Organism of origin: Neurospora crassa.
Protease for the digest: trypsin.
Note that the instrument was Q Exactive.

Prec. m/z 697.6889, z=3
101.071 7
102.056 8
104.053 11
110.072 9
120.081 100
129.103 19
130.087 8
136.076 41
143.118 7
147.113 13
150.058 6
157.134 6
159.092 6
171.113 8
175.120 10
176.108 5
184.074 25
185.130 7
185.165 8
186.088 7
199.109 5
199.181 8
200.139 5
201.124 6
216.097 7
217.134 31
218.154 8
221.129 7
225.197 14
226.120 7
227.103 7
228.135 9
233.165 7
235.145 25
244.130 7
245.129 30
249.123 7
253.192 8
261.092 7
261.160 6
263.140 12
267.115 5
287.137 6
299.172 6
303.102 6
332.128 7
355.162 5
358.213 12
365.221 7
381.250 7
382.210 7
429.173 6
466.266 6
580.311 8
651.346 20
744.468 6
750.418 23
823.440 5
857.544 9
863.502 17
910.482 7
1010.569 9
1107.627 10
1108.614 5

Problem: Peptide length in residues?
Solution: Peptide length = 19 residues.

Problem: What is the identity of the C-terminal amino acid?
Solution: K = lysine.

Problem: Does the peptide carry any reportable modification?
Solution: The answer is no.

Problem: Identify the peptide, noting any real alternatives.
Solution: VYMEATAAFPFIVANTFAK
Conf.: 0.99

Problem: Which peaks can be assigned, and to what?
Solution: 120.081 [F immonium], 136.076 [Y immonium], 245.129 [b2-H2O], 235.145 [a2], 750.418 [y7], 651.346 [y6], 129.103 [y1-H2O], 863.502 [y8], 147.113 [y1], 358.213 [PFI internal], 263.140 [b2], 104.053 [M immonium], 1107.627 [y10], 1010.569 [y9], 580.311 [y5], 102.056 [E immonium], 218.154 [y2], 171.113 [VA internal], 130.087 [y1-NH3], 261.092 [ME internal], 332.128 [MEA internal], 143.118 [VA-CO internal], 244.130 [ATA internal], 226.120 [ATA-H2O internal], 365.221 [y3], 221.129 [TF-CO internal], 249.123 [TF internal], 216.097 [NT internal], 186.088 [AN internal], 233.165 [FI-CO internal], 466.266 [y4], 261.160 [FI internal], 287.137 [ANT internal], 201.124 [y2-NH3], 200.139 [y2-H2O]

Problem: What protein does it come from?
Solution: Deoxyhypusine synthase (dys-1, P49365), residues 331 to 349.

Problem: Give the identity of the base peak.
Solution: At m/z 120.081 the ion is F immonium, which denotes the immonium ion of phenylalanine.